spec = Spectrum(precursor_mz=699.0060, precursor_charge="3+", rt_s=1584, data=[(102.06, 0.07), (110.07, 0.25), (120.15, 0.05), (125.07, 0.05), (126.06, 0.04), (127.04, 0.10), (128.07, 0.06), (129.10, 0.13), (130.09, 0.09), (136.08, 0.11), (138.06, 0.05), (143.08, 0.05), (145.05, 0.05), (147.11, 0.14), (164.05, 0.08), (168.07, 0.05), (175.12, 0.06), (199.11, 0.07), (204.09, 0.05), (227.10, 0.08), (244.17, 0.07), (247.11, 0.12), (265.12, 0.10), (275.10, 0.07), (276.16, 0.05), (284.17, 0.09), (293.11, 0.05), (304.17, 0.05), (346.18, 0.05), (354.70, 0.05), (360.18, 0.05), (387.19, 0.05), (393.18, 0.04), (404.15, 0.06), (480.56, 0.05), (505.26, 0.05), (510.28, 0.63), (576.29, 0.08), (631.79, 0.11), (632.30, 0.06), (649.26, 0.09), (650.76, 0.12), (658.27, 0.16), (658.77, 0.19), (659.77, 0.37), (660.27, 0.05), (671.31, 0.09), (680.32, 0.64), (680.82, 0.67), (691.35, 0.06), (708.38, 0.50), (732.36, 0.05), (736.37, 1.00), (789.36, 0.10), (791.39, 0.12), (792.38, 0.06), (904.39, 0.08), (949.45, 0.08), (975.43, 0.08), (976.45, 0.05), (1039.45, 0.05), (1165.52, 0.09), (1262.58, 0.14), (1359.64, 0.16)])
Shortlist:
#1 RPAANPEPPSESASQATQEK [almost certain, 99%]
Intensity explained: 61%
Cleavages seen: 11 of 19
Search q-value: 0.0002
Source protein: Uncharacterized protein, isoform B (CG18546, Q86B99)
Protein positions: 582-601
Residues the ladder does not order: R1-N5, S10-E11, S12-A13, S14-Q15, T17-Q18
Labelled peaks:
y1	147.11
y2	276.16
y4	505.26
y5	576.29
y7	791.39
y9	949.45
y11	1165.52
y12	1262.58
y12²⁺	631.79
y13	1359.64
y13²⁺	680.32
b5	510.28
b6²⁺	304.17
b7	736.37
y1-H2O	129.10
y1-NH3	130.09
y3-NH3	387.19
y13-H2O²⁺	671.31
b7-NH3²⁺	360.18
a7	708.38
internal AA	143.08
internal PE-CO	199.11
internal PE	227.10
immonium E	102.06
y13²⁺+i	680.82

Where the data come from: The biological material was derived from Drosophila melanogaster. Digestion protease: trypsin. Instrument and fragmentation method: Q Exactive, HCD.